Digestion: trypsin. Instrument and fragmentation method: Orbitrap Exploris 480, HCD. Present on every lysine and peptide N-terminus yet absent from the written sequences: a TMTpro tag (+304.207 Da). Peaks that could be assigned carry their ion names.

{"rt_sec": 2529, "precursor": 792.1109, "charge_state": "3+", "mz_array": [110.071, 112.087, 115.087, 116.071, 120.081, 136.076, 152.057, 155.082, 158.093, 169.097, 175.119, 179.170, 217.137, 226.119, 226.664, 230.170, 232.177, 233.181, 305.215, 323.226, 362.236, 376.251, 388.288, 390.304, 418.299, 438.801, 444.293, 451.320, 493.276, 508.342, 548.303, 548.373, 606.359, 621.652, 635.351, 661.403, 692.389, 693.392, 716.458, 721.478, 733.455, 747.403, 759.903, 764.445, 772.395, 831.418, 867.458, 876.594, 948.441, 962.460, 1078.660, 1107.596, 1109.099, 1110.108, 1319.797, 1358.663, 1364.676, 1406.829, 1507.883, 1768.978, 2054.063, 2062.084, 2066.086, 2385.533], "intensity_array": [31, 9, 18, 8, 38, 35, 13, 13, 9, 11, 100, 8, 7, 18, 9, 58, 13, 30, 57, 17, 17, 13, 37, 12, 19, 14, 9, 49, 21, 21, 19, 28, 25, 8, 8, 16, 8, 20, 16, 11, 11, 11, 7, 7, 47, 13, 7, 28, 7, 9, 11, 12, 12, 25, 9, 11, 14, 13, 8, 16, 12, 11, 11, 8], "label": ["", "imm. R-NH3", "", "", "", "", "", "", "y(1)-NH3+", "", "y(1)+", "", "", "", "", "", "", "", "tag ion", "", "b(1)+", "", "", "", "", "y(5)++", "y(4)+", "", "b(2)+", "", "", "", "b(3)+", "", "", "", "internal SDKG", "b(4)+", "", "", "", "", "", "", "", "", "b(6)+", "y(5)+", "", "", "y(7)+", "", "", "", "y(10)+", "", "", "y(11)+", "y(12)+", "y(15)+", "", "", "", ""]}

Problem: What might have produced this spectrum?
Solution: GMLSSSTSGAISDKGVLR 0.99

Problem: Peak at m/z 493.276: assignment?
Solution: m/z: 493.276 | Ion: b(2)+ | Description: the first 2 residues (GM), charge 1+

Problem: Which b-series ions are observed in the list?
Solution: b1, b2, b3, b4 and b6.

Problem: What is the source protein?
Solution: Mismatch repair endonuclease PMS2 (PMS2, P54278), residues 452 to 469.